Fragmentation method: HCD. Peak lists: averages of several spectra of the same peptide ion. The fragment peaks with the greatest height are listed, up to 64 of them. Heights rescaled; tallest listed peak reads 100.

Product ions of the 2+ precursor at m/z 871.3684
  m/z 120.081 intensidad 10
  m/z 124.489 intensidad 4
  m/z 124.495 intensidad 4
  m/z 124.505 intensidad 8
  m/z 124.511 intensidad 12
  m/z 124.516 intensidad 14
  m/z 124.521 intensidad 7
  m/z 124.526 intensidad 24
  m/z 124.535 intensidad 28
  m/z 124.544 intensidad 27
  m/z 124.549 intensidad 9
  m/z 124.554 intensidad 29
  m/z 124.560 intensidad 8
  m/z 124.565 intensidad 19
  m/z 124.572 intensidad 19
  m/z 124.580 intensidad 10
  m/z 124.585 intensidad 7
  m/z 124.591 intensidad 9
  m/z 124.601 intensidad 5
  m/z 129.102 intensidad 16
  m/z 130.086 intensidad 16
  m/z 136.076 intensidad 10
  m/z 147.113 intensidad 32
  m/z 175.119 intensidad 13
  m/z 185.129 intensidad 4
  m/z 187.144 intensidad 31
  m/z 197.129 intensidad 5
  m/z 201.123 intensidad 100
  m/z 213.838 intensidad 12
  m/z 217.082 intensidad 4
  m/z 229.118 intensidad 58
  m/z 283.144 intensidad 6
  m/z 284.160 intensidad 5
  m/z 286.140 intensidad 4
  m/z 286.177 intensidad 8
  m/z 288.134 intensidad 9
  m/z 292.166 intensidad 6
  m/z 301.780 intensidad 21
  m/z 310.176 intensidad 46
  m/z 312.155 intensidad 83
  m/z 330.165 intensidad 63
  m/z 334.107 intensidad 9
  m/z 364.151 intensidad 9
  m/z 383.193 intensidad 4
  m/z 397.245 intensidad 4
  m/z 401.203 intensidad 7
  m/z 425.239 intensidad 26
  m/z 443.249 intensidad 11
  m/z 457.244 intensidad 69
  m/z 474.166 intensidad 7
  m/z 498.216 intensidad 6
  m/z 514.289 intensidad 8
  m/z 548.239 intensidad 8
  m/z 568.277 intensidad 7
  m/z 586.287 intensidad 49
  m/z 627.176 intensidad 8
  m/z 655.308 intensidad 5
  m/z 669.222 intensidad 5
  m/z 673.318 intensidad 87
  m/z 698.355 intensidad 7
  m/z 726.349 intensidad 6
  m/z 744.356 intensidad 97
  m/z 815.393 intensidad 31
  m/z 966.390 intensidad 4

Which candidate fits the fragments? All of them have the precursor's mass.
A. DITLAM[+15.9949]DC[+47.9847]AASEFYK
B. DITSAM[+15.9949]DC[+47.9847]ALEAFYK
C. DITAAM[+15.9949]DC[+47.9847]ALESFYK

DITLAM[+15.9949]DC[+47.9847]AASEFYK, listed as A. Series b and y, matched ions: 12 for A, 5 for B and 7 for C.

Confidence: near certain
Fragment assignments: [(201.123, "a(2)"), (744.356, "y(6)"), (673.318, "y(5)"), (312.155, "b(3)-H2O"), (457.244, "y(3)"), (330.165, "b(3)"), (229.118, "b(2)"), (586.287, "y(4)"), (310.176, "y(2)"), (147.113, "y(1)"), (815.393, "y(7)"), (425.239, "b(4)-H2O"), (129.102, "y(1)-H2O"), (130.086, "y(1)-NH3"), (443.249, "b(4)"), (136.076, "imm Y"), (120.081, "imm F"), (364.151, "int SEF"), (334.107, "int AM[+15.9949]D"), (514.289, "b(5)"), (286.177, "int TLA"), (568.277, "y(4)-H2O"), (726.349, "y(6)-H2O"), (292.166, "y(2)-H2O"), (655.308, "y(5)-H2O"), (966.390, "y(8)"), (185.129, "int LA"), (217.082, "int SE")]